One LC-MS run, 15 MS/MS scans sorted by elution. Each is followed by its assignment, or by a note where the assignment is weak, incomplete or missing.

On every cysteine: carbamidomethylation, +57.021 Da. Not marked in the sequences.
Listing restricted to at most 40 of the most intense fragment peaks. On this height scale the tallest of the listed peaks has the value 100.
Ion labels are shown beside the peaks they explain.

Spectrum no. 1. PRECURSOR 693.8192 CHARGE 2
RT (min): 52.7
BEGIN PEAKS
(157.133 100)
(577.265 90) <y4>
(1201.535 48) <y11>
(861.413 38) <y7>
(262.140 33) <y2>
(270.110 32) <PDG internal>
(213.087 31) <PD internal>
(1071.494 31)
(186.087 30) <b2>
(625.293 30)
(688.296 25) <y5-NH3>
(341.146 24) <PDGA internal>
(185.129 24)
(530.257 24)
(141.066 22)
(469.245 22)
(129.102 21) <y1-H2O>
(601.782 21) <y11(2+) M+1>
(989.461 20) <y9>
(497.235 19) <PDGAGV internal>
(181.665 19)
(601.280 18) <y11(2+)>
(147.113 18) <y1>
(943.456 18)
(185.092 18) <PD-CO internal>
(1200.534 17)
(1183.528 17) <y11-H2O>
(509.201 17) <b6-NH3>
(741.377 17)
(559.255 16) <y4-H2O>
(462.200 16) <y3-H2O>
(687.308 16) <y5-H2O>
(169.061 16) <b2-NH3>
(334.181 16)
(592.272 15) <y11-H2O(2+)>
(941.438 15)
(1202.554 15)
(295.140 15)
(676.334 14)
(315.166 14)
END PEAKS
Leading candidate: ANPDGAGVQPW[+31.9898]DK (confidence 90%)

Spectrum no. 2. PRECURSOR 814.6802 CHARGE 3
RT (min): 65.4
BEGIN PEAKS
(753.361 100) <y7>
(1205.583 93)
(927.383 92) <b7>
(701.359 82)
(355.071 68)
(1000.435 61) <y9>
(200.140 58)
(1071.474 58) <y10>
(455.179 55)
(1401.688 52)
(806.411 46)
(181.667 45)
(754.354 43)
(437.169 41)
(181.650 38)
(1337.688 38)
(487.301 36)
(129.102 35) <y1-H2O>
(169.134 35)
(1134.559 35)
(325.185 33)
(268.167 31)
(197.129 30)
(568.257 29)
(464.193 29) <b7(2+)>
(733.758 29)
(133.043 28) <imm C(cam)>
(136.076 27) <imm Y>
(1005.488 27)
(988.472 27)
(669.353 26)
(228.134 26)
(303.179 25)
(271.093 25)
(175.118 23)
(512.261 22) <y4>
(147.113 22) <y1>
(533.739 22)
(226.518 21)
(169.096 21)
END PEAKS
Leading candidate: ICEHCLNPSCVASCPSGAMYK with an M+1 precursor (confidence 90%)

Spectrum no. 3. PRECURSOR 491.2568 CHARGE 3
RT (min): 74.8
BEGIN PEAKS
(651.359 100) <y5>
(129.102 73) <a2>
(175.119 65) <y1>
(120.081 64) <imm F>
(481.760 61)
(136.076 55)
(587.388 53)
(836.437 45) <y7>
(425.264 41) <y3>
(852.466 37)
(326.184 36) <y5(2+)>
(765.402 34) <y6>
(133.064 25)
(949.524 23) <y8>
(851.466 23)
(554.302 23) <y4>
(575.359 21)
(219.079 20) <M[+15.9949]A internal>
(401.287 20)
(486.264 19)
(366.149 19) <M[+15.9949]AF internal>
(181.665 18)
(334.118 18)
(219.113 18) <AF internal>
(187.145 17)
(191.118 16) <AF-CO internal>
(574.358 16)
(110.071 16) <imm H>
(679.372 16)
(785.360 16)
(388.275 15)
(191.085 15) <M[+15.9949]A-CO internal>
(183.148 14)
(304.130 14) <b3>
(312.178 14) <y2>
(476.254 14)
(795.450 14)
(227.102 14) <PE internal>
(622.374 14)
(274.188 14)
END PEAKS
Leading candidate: GVM[+15.9949]AFLANPELHR with an M+1 precursor (confidence 99%)

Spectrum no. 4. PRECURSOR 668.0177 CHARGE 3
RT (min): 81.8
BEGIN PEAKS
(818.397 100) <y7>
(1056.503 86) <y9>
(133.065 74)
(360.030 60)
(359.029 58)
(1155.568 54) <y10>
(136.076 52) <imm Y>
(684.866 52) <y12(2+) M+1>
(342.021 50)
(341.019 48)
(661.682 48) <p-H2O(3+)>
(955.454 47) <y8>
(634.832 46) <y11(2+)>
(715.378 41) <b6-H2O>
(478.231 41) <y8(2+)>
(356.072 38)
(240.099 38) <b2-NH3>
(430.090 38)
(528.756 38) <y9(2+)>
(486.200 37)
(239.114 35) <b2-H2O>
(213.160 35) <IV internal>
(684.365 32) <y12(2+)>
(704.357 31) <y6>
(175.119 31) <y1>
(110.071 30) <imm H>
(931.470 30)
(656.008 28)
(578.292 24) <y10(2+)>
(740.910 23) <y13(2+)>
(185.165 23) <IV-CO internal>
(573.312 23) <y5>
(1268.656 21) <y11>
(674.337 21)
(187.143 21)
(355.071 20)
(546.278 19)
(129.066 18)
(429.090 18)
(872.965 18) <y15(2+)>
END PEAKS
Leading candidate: QQYTIVIVTHNMQQAAR with an M+1 precursor (confidence 99%)

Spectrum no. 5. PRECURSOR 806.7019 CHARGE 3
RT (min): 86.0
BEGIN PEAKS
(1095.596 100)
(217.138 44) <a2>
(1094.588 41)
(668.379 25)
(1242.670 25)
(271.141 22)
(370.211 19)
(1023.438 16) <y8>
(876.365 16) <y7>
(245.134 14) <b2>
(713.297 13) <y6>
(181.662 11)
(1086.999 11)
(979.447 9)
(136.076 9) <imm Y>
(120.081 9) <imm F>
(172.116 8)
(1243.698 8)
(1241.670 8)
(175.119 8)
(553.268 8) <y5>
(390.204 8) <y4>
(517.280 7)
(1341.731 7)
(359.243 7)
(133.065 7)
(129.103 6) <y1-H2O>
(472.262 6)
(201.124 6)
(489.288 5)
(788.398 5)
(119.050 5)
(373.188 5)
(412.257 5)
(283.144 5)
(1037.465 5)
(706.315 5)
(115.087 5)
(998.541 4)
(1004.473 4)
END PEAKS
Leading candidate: MIVEDGKYTGEVAFYCYGEGK with an M+2 precursor (confidence 90%)

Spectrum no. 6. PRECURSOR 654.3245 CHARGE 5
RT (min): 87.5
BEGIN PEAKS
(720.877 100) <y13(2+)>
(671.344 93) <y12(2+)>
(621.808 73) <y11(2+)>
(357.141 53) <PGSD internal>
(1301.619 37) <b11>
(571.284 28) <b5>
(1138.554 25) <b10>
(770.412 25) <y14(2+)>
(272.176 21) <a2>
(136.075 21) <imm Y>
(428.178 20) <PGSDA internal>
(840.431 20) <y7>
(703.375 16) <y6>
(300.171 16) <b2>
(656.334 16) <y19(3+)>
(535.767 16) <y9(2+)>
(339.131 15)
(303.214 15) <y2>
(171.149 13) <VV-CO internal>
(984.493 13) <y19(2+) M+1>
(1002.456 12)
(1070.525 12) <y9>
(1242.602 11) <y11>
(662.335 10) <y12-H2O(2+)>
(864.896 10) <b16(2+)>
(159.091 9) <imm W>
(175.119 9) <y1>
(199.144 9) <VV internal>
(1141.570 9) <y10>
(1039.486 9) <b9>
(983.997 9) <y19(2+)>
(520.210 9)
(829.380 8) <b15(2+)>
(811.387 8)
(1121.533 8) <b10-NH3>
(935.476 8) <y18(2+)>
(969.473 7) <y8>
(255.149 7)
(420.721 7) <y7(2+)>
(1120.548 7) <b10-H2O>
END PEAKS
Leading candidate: WLVN[+0.9840]GHETTVYPGSDAVVVTATEHAEAEKR (confidence 60%)

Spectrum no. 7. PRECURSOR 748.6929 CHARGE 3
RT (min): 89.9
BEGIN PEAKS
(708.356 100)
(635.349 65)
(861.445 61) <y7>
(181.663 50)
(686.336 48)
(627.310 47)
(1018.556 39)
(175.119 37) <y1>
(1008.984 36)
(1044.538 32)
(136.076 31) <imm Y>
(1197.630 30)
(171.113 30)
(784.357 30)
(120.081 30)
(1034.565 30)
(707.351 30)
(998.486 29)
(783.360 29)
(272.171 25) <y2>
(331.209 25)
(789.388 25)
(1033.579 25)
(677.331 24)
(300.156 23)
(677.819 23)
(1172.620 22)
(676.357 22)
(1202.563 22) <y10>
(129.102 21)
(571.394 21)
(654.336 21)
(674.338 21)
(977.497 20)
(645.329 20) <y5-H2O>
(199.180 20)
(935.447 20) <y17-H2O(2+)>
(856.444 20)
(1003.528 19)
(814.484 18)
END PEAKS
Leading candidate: GSIPAGDDVLDPDEPTYDLPR with an M+2 precursor (confidence 60%)

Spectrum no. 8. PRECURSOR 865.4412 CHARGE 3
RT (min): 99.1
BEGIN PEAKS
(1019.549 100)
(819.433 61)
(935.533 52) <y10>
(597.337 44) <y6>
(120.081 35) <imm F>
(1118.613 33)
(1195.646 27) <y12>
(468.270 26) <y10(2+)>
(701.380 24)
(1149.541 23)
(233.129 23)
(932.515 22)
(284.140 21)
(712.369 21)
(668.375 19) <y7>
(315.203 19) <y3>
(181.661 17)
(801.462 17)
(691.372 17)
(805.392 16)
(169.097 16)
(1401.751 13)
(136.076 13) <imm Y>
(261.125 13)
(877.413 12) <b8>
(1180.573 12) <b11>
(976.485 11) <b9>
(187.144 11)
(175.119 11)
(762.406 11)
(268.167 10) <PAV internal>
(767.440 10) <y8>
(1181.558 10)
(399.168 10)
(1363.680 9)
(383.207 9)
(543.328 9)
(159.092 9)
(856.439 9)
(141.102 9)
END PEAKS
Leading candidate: IAYDASQQVFGFAPYPAVAPGQPAK with an M+1 precursor (confidence 90%)

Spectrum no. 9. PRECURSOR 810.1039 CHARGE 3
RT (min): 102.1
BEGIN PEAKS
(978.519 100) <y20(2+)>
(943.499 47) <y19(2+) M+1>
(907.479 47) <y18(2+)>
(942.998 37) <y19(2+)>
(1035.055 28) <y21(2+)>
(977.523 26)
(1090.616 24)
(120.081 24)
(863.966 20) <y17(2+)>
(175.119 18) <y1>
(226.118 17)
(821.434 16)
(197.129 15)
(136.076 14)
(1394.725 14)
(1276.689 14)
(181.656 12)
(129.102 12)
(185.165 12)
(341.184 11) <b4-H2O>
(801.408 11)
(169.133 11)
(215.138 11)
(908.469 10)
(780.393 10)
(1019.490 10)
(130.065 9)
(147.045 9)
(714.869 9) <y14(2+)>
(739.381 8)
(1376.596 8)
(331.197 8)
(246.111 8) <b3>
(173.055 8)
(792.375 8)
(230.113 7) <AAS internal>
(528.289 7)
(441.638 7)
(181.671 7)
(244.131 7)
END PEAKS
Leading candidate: TGSLIAASGQLGAALSGAAEEQIRR with an M+1 precursor (confidence 90%)

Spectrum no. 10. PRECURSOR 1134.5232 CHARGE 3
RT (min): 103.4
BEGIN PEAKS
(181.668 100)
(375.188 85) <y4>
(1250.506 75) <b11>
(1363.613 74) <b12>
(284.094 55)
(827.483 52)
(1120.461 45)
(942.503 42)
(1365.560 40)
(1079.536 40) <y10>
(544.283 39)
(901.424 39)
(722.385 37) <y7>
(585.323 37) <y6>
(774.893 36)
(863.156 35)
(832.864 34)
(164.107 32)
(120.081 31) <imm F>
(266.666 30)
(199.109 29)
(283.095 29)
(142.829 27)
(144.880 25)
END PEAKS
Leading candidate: ADFEALYHGDMLVEGDTSEQLEDLHPLPTAS with an M+1 precursor (confidence 60%)

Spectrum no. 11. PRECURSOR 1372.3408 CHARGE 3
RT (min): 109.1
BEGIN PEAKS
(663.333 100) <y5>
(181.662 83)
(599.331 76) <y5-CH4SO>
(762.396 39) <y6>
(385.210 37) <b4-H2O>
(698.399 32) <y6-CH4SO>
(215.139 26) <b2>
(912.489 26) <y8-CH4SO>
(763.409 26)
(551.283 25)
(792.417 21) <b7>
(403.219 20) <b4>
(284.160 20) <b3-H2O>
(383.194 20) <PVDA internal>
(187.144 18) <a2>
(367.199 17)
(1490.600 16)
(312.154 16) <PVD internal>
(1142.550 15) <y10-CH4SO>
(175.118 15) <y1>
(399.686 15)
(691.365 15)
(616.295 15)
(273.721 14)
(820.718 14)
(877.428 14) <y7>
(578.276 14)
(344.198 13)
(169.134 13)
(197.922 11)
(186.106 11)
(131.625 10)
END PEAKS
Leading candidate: LTSTLFEPVDAVSVPLHTNGATLSIGGDDDDVDVPPFM[+15.9949]R with an M+1 precursor (confidence 55%)

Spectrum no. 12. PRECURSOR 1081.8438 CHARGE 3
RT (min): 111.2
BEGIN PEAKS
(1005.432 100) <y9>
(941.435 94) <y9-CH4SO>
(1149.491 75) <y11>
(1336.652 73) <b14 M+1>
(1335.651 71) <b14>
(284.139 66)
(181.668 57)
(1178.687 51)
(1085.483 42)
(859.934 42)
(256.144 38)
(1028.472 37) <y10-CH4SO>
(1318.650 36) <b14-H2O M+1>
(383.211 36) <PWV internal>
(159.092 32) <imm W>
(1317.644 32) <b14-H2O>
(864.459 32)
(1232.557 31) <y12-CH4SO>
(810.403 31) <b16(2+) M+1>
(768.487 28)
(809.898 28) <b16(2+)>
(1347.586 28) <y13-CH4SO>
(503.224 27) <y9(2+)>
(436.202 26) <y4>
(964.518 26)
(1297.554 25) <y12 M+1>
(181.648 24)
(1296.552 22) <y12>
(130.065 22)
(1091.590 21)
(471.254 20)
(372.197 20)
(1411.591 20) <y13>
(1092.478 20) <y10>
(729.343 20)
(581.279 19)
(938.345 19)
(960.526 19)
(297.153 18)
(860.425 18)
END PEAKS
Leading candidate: EDGAVGILHASGLDPWVIDFGSPDEVEGGM[+15.9949]R with an M+2 precursor (confidence 90%)

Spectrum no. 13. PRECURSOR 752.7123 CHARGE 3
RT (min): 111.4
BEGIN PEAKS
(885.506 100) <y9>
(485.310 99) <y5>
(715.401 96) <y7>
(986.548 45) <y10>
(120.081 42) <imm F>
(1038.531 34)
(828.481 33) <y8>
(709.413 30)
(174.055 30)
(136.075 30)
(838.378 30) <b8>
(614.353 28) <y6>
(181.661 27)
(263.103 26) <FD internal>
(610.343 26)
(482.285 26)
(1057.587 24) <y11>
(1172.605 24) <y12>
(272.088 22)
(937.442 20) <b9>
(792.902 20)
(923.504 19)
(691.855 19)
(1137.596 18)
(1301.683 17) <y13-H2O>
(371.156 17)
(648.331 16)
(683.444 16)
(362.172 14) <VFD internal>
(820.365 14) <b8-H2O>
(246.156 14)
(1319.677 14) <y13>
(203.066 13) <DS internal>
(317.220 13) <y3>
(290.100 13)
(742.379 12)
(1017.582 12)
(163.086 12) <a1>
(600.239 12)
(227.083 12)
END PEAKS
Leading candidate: W[+3.9949]ADSFGGLVFDATGITEPAGLK (confidence 85%)

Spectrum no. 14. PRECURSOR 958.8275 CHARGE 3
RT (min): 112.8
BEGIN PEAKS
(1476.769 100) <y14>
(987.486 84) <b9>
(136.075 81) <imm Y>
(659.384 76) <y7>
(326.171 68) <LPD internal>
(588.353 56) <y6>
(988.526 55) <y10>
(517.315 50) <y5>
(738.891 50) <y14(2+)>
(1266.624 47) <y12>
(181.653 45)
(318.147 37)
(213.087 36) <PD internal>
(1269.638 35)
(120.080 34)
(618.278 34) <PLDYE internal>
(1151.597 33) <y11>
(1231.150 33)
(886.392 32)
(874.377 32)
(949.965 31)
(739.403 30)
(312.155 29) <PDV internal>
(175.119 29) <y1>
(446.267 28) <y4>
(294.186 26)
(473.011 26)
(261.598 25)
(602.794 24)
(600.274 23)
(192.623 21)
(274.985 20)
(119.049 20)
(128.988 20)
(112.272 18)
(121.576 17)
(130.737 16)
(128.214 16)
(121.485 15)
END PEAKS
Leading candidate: ELVAAM[+15.9949]NELPDVVPLDYETVAAAVTAR with an M+1 precursor (confidence 90%)

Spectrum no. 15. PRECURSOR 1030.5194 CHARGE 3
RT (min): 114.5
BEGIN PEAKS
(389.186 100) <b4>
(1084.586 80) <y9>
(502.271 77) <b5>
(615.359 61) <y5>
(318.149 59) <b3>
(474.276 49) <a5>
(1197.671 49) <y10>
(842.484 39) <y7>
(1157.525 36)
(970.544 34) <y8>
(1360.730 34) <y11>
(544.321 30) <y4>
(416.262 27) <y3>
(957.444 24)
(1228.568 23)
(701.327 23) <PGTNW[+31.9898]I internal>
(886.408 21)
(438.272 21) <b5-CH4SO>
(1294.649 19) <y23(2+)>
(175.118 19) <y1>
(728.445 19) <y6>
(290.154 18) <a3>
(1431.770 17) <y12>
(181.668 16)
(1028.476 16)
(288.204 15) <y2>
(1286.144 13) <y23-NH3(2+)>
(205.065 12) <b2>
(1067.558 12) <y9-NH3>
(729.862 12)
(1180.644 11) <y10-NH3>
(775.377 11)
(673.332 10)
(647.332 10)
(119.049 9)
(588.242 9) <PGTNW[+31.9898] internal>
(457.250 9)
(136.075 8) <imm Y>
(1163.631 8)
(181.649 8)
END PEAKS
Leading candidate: M[+15.9949]GLAIPGTNW[+31.9898]IGQAAEAYLNQNIAQQLR (confidence 70%)

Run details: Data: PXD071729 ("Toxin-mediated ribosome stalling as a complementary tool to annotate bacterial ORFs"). Organism: Mycobacterium tuberculosis H37Rv. Cleaved with trypsin. What were the spectra measured on? Orbitrap Eclipse.